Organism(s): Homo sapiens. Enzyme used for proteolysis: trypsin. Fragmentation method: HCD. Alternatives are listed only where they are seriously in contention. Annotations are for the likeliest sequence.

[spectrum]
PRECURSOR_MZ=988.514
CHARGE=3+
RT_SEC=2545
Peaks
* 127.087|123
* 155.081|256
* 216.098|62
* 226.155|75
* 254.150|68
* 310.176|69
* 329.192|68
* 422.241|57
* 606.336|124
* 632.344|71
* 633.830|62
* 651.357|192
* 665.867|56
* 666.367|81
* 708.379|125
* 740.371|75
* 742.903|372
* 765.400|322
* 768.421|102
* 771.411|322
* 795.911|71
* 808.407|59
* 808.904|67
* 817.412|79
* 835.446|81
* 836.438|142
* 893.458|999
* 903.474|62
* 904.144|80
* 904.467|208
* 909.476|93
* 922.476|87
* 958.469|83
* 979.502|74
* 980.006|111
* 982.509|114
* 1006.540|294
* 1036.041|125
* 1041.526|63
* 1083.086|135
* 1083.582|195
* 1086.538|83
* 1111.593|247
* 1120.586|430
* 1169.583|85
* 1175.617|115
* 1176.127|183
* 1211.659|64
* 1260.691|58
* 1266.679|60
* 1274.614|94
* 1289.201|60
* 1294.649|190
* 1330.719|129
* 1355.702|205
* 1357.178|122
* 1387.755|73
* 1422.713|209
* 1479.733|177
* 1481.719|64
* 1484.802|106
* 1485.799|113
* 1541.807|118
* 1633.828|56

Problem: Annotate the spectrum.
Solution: 127.087 = a_2 | 155.081 = b_2 | 216.098 = internal TGG | 226.155 = a_3 | 254.150 = b_3 | 329.192 = y_3 | 651.357 = y_6 | 665.867 = y_14^2 | 666.367 = y_14^2+i | 708.379 = y_7 | 740.371 = b_16^2 | 742.903 = y_16^2 | 765.400 = y_8 | 771.411 = y_17^2 | 808.407 = b_18-18^2 | 808.904 = b_18-17^2 | 817.412 = b_18^2 | 835.446 = b_9 | 836.438 = y_9 | 893.458 = y_10 | 922.476 = b_20^2 | 979.502 = b_21^2 | 980.006 = b_21^2+i | 982.509 = parent-18^3 | 1006.540 = y_11 | 1036.041 = b_22^2 | 1120.586 = y_12 | 1294.649 = b_14 | 1330.719 = y_14 | 1355.702 = y_29^2 | 1387.755 = y_15 | 1422.713 = b_15 | 1479.733 = b_16 | 1484.802 = y_16 | 1485.799 = y_16+i | 1541.807 = y_17

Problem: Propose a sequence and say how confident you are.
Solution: {"GPVPSSRGPMTGGIQGPGPINIGAGGPPQGPR": "very high"}

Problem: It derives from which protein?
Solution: Cleavage stimulation factor subunit 2 tau variant (CSTF2T, Q9H0L4), residues 462 to 493.

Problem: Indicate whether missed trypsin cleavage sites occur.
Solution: 1, on the C-terminal side of R7.

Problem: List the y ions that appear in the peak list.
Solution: y3, y6, y7, y8, y9, y10, y11, y12, y14, y15, y16, y17 and y29.

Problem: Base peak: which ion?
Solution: The ion y_10 accounts for m/z 893.458: the last 10 residues (GAGGPPQGPR), charge 1+.